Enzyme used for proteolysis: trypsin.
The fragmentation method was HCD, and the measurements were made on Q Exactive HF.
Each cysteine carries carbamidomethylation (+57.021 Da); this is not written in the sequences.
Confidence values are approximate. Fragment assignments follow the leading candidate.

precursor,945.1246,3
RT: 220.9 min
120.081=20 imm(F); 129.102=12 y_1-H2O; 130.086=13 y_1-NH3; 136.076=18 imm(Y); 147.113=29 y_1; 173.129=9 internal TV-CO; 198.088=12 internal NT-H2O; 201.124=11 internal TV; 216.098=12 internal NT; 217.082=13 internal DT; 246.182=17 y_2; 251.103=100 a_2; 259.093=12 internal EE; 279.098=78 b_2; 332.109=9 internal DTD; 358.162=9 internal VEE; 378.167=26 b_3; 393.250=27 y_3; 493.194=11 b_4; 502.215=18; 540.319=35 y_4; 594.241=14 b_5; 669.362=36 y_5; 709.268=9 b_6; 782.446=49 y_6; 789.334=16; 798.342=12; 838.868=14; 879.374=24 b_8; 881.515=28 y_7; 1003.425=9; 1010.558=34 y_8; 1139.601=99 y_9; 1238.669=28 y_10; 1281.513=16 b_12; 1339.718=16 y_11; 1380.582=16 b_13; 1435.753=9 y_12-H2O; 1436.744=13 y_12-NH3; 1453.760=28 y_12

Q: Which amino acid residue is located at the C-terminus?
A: That is lysine (K).

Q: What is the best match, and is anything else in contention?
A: DYVDTDGLDTDAVNTVEEVIEFFVK
Match confidence: 0.99

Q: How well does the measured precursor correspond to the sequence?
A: Theoretical m/z = 945.1149, thus error = +10.2 ppm.

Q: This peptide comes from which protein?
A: Eukaryotic translation initiation factor 3 subunit B (eIF3-S9, Q1HDZ5), residues 664 to 688.

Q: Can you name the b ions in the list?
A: b2, b3, b4, b5, b6, b8, b12 and b13.

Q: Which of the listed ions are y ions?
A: y1, y2, y3, y4, y5, y6, y7, y8, y9, y10, y11 and y12.